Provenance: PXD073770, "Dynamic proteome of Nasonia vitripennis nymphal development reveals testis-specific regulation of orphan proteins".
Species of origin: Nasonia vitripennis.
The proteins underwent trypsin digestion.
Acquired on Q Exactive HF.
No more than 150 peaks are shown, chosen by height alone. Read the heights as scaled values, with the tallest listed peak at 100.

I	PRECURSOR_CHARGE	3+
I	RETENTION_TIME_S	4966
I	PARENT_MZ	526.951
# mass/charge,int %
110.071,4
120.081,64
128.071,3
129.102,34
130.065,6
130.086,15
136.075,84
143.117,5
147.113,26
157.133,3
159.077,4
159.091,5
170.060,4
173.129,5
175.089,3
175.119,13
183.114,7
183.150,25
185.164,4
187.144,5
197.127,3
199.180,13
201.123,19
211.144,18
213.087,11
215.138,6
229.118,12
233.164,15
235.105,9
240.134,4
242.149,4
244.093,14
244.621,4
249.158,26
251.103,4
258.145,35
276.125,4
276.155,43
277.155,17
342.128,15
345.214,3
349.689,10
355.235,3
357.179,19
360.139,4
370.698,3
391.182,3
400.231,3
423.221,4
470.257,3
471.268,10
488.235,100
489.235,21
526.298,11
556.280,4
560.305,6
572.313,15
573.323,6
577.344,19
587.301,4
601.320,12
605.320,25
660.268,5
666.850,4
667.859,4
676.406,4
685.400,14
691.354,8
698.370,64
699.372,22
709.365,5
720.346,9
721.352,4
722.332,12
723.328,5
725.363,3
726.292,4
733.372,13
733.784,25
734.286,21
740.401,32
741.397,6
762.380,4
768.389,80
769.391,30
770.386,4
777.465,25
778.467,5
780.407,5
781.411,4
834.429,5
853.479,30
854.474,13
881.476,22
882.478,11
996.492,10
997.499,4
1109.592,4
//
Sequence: unassigned